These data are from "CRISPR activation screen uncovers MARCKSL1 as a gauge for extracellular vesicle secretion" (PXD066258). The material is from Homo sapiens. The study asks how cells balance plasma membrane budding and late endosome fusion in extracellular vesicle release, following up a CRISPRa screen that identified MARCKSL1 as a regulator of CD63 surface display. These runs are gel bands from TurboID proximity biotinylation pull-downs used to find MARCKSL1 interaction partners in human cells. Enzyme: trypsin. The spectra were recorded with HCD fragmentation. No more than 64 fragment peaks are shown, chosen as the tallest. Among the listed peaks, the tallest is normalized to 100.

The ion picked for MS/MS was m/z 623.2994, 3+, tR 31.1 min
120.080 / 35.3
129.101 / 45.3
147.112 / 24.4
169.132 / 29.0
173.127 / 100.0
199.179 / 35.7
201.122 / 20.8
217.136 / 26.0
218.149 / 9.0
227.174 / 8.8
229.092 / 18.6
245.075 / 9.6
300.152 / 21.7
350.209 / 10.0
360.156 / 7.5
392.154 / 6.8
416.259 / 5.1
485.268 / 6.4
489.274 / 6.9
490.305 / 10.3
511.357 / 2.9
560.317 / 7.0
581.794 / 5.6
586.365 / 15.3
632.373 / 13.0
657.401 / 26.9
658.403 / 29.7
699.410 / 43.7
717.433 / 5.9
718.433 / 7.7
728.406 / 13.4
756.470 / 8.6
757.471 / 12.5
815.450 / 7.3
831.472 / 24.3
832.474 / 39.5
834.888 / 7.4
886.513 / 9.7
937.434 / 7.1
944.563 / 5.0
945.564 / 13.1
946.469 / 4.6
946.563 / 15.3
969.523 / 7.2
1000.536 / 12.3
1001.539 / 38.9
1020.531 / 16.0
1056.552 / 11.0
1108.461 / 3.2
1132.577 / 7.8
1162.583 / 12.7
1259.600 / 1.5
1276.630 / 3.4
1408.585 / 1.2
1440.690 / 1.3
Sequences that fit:
  SINNYNPKDFDWNLK, probability 90%
Molecular formula: C85H122N22O26 | Precursor error: -7.3 ppm | Cleavages seen: 6 of 14 | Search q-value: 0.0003 | Protein: YTH domain-containing family protein 2 (YTHDF2, Q9Y5A9) | Residues: 394-408 | Organism: Homo sapiens | Order not fixed by the main ion series: S1-I2, N3-Y5, P7-K8, D9-D11, W12-L14
Explained peaks:
173.127 → a2
129.101 → y1-H2O
120.080 → immonium F
147.112 → y1
201.122 → b2
1162.583 → y9
937.434 → y7
560.317 → y4
392.154 → internal-NNY
581.794 → y9++
1276.630 → y10
1259.600 → y10-NH3